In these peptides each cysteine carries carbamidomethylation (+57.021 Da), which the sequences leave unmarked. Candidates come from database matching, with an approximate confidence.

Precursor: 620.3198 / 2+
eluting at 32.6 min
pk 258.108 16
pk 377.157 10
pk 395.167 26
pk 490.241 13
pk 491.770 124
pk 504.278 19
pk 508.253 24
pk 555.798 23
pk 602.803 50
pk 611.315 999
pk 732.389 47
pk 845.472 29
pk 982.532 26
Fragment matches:
* 504.278 = y4+
* 732.389 = y6+
* 845.472 = y7+
* 982.532 = y8+
* 491.770 = y8++
* 555.798 = y9++
* 258.108 = b2+
* 395.167 = b3+
* 508.253 = b4+
* 377.157 = b3-H2O+
* 490.241 = b4-H2O+
* 611.315 = parent-H2O++
Top candidate: EQHLLDELSR (0.99)
Calculated mass: 1238.6255 Da
Error: -0.4 ppm
Bonds covered: 5 of 9

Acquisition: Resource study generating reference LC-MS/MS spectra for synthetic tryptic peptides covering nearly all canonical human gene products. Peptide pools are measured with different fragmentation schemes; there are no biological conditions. Recorded for this sample: run type: standard. Fragmentation was carried out by HCD. Origin: chemical peptide synthesis.